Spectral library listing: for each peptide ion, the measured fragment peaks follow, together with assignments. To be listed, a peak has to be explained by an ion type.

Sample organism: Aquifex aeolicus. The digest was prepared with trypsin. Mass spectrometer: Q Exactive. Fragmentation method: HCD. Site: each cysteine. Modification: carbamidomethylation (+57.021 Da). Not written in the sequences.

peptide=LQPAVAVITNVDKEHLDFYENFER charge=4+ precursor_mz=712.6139
169.10 92 int PA
171.11 17 int AV
175.12 29 y1
214.15 16 a2
225.12 48 b2-NH3
242.15 100 b2
268.17 63 int PAV
270.18 13 int VAV
311.21 14 a3
339.20 81 b3
438.27 46 int PAVAV
551.36 11 int PAVAVI
565.27 12 y4
694.32 19 y5
813.41 14 y20^3
813.88 13 y12^2
857.38 17 y6
869.44 42 y22^3
871.40 18 y13^2
920.93 10 y14^2
977.95 22 y15^2
1004.44 33 y7
1028.48 57 y16^2
1028.97 80 y16^2 M+1
1085.02 88 y17^2
1119.47 34 y8
1134.55 45 y18^2
1170.07 55 y19^2
1219.61 29 y20^2
1232.56 25 y9
1369.62 20 y10
1498.67 13 y11
Match probability: 0.99

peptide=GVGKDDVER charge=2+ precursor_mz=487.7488
157.10 17 b2
158.09 2 y1-NH3
175.12 19 y1
186.12 36 a3
201.12 2 int VE-CO
214.12 3 b3
229.12 5 int VE
285.19 2 int VGK
301.15 3 int GKD
304.16 4 y2
372.68 7 y6-NH3^2
381.19 16 y6^2
401.19 2 y7-NH3^2
403.23 21 y3
409.70 60 y7^2
457.24 3 b5
459.24 10 y8^2
518.26 26 y4
572.27 3 b6
633.28 91 y5
671.34 2 b7
761.38 10 y6
800.38 3 b8
801.37 5 y7-NH3
818.40 100 y7
Match probability: 0.99